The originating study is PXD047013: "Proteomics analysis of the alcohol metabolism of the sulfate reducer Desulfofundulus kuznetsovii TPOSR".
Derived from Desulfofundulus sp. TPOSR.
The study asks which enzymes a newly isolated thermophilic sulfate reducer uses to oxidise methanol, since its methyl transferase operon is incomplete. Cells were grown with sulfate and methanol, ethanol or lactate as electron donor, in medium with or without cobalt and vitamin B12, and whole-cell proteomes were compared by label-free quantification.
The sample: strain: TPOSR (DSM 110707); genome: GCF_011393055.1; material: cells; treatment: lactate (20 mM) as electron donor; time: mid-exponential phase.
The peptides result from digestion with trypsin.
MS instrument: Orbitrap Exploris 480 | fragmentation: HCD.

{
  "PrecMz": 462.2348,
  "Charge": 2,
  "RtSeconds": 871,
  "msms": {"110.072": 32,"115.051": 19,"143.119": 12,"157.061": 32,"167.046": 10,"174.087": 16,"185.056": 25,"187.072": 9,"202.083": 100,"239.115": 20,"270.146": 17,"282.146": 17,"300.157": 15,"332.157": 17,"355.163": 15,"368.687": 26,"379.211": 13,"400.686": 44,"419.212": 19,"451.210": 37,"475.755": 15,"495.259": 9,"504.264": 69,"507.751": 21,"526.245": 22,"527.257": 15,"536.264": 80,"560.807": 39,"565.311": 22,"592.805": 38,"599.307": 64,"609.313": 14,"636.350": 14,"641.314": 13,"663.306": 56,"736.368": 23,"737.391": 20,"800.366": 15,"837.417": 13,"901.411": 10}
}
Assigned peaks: b2 = 187.07, y4 = 565.31, y5 = 636.35, y6 = 737.39
Proposed peptide: GETAYNLR (high)
Chemical formula: C39H62N12O14 | Calculated mass: 922.4508 Da | Bonds covered: 3 of 7 | From protein: Zinc metalloprotease (SAMN02745219_00297, A0A1M6B3Q4) | Location: 50-57 | Measured neutral mass: 922.455 Da
Looks chimeric with: SNLGLTHHM(ox)FGR [z=3] - b2 = 202.08, y3 = 379.21, y4 = 526.25, y5 = 663.31, y6 = 800.37, y7 = 901.41